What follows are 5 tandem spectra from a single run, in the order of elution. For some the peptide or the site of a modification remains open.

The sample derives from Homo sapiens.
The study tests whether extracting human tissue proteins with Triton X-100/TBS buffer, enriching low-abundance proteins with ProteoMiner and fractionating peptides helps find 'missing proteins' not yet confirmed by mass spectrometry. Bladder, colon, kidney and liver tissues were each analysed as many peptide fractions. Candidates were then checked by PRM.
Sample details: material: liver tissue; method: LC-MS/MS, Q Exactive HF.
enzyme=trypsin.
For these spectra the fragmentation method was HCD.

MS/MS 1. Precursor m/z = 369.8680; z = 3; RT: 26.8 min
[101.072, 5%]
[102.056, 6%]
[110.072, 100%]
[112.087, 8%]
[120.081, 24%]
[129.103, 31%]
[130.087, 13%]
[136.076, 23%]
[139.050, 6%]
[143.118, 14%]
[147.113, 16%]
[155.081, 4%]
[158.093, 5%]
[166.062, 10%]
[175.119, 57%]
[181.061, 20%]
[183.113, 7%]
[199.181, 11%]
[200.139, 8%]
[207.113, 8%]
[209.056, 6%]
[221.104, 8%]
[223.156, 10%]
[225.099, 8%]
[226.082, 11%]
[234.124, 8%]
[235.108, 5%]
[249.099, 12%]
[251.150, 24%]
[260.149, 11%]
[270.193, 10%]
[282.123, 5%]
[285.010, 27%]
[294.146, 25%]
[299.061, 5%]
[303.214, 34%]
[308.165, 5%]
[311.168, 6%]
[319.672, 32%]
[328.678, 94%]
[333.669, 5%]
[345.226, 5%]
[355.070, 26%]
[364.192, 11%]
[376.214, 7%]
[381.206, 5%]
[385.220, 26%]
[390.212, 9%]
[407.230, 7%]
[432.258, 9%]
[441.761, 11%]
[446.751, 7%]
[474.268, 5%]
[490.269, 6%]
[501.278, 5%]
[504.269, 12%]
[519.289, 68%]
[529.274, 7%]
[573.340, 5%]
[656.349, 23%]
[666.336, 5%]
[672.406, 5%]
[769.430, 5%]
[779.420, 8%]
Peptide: (pyro)-QNLLHSEKR
Probability: 99%
PTMs: cyclisation to pyroglutamate on the N-terminus | Theoretical neutral mass: 1106.5833 Da | Bonds covered: 7 of 8 | Order taken from the database: Q1-N2
Peaks accounted for: y1 = 175.119 | y2 = 303.214 | y3 = 432.258 | y4 = 519.289 | y4(2+) = 260.149 | y5 = 656.349 | y5(2+) = 328.678 | y6 = 769.430 | y6(2+) = 385.220 | y7(2+) = 441.761 | b2 = 226.082 | y1-NH3 = 158.093 | y4-H2O = 501.278 | y5-H2O(2+) = 319.672 | y6-H2O(2+) = 376.214 | y8-NH3(2+) = 490.269 | b2-NH3 = 209.056 | a3 = 311.168 | p-NH3(3+) = 364.192 | LH-CO internal = 223.156 | HS internal = 225.099 | LH internal = 251.150 | immonium Q = 101.072 | immonium E = 102.056 | immonium H = 110.072 | immonium R-NH3 = 112.087

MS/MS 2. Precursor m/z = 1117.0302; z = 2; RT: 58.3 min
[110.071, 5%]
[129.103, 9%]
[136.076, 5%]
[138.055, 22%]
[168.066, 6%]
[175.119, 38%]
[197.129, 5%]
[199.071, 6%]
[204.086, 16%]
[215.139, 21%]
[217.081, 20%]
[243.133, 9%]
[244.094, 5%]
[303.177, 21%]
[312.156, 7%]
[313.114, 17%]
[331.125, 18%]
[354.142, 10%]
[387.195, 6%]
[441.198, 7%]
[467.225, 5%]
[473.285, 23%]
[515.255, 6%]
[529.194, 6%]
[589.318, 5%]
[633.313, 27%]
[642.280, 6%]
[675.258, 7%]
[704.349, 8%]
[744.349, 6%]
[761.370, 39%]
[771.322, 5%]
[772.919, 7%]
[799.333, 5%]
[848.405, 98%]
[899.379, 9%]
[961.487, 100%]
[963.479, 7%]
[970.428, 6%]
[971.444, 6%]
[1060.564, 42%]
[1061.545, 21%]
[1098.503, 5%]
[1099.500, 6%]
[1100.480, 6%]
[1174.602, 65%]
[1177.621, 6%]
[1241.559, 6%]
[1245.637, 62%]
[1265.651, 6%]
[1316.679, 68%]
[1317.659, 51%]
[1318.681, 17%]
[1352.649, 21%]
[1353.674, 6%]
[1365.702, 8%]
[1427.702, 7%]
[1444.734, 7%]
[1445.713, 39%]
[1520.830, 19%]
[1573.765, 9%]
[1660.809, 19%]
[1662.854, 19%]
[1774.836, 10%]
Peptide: ELSENSQQ(deam)AANVLSGAC(cam)GLQR
Probability: 60%
Other possibilities: ELSENSQ(deam)QAANVLSGAC(cam)GLQR - 40%
These differ only in where the modification sits.
Peaks accounted for for the first candidate: y1 = 175.119 | y2 = 303.177 | y4 = 473.285 | y5 = 633.313 | y6 = 704.349 | y7 = 761.370 | y8 = 848.405 | y9 = 961.487 | y10 = 1060.564 | y11 = 1174.602 | y12 = 1245.637 | y13 = 1316.679 | y14 = 1445.713 | y15 = 1573.765 | y16 = 1660.809 | y17 = 1774.836 | b2 = 243.133 | y7-NH3 = 744.349 | y14-H2O = 1427.702 | b3-H2O = 312.156 | b4-H2O = 441.198 | b6-H2O = 642.280 | b7-NH3 = 771.322 | b8-H2O = 899.379 | a2 = 215.139 | SE-H2O internal = 199.071 | SE internal = 217.081 | EN internal = 244.094 | SEN-H2O internal = 313.114 | SEN internal = 331.125

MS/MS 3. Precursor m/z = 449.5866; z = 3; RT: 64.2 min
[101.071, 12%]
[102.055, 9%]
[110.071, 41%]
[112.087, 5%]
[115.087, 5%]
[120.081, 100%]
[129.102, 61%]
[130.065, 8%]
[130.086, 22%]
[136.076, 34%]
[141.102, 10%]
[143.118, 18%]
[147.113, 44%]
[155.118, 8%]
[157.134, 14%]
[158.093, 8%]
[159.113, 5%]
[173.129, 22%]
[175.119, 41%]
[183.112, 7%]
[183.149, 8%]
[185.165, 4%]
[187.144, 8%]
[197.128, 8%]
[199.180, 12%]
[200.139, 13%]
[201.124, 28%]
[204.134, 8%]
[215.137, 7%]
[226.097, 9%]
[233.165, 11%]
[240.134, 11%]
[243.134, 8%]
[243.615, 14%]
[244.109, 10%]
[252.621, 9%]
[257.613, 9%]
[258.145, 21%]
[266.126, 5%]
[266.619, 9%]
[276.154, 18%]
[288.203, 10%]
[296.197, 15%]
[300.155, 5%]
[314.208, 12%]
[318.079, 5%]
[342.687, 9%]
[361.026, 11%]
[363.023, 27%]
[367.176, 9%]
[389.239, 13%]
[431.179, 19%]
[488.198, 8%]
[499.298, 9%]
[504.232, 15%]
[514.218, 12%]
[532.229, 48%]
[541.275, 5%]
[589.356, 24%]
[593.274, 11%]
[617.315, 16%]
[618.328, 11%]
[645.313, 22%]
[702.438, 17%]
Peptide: RC(cam)NTLISLIEK
Probability: 99%
PTMs: carbamidomethylation on C2 | Theoretical neutral mass: 1345.7388 Da | Bonds covered: 7 of 10 | Order taken from the database: R1-N3, S7-L8
Peaks accounted for: y1 = 147.113 | y2 = 276.154 | y3 = 389.239 | y5 = 589.356 | y6 = 702.438 | b3 = 431.179 | b4 = 532.229 | b4(2+) = 266.619 | b5 = 645.313 | y1-H2O = 129.102 | y1-NH3 = 130.086 | y2-H2O = 258.145 | b4-H2O = 514.218 | b4-H2O(2+) = 257.613 | a4 = 504.232 | a5 = 617.315 | LIS-H2O internal = 296.197 | LIS internal = 314.208 | immonium E = 102.055 | immonium R-NH3 = 112.087

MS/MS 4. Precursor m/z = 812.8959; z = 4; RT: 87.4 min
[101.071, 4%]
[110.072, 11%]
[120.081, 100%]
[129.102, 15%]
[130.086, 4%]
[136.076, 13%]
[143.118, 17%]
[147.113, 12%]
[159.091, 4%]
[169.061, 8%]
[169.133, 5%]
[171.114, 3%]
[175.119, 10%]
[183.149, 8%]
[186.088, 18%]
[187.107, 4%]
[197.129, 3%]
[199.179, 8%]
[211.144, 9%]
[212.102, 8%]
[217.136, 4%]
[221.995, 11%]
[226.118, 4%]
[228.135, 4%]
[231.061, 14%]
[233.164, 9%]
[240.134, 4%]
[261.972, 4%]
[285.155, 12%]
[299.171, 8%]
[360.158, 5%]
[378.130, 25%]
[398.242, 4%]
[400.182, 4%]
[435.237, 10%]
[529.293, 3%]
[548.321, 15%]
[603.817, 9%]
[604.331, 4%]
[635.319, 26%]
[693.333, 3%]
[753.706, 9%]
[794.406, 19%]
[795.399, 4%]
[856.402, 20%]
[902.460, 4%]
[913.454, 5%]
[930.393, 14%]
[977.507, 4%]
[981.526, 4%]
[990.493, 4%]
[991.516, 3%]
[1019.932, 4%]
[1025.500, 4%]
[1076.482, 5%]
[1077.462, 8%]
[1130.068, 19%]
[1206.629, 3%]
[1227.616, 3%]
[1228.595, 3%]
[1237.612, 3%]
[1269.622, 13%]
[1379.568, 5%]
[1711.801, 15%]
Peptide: DDFLGQVDVPLSHLPTEDPTMERPYTFK selected as M+1
Probability: 60%
Peaks accounted for: y1 = 147.113 | y10 = 1269.622 | y10(2+) = 635.319 | y14 = 1711.801 | y14(2+) = 856.402 | y19(2+) = 1130.068 | y19(3+) = 753.706 | b2 = 231.061 | b3 = 378.130 | y1-H2O = 129.102 | y1-NH3 = 130.086 | y21-NH3(2+) = 1228.595 | LG-CO internal = 143.118 | VP-CO internal = 169.133 | LG internal = 171.114 | PL-CO internal = 183.149 | GQ internal = 186.088 | VP internal = 197.129 | PL internal = 211.144 | QV internal = 228.135 | GQV internal = 285.155 | LGQ internal = 299.171 | LGQV internal = 398.242 | GQVD internal = 400.182 | PLSH internal = 435.237 | PLSHL internal = 548.321 | immonium Q = 101.071 | immonium H = 110.072 | immonium F = 120.081 | immonium Y = 136.076

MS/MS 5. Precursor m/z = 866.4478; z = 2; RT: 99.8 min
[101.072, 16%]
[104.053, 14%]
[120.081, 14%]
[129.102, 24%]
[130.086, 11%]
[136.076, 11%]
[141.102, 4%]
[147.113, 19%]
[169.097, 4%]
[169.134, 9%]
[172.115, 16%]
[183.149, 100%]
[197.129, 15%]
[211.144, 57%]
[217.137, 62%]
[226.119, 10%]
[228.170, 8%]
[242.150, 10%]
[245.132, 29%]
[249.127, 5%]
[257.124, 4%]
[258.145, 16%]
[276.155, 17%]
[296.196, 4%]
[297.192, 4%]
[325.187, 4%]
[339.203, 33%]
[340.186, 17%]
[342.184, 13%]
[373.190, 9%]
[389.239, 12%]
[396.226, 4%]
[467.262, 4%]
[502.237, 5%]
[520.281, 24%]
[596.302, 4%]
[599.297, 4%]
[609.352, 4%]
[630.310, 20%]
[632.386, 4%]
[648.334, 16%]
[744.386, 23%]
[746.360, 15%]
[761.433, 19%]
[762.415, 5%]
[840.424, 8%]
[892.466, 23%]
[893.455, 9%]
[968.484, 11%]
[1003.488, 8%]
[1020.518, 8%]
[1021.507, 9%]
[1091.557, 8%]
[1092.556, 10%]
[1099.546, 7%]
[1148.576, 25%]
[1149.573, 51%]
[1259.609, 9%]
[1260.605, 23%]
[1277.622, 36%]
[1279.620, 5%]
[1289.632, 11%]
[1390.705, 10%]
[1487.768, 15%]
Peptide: MLPLQ(deam)GAQMLQMLEK
Probability: 55%
Other possibilities: MLPLQGAQ(deam)MLQMLEK - 45%
These differ only in where the modification sits.
Peaks accounted for for the first candidate: y1 = 147.113 | y2 = 276.155 | y3 = 389.239 | y4 = 520.281 | y5 = 648.334 | y6 = 761.433 | y7 = 892.466 | y8 = 1020.518 | y9 = 1091.557 | y10 = 1148.576 | y11 = 1277.622 | y12 = 1390.705 | y13 = 1487.768 | y13(2+) = 744.386 | b2 = 245.132 | b3 = 342.184 | b8 = 840.424 | y1-H2O = 129.102 | y1-NH3 = 130.086 | y2-H2O = 258.145 | y8-NH3 = 1003.488 | y11-H2O = 1259.609 | y11-NH3 = 1260.605 | y11-H2O(2+) = 630.310 | a2 = 217.137 | LP-CO internal = 183.149 | LP internal = 211.144 | LQ internal = 242.150 | GAQ internal = 257.124 | PLQ(deam) internal = 340.186 | QML internal = 373.190 | PLQ(deam)GAQ internal = 596.302 | immonium Q = 101.072 | immonium M = 104.053 | y9 M+1 = 1092.556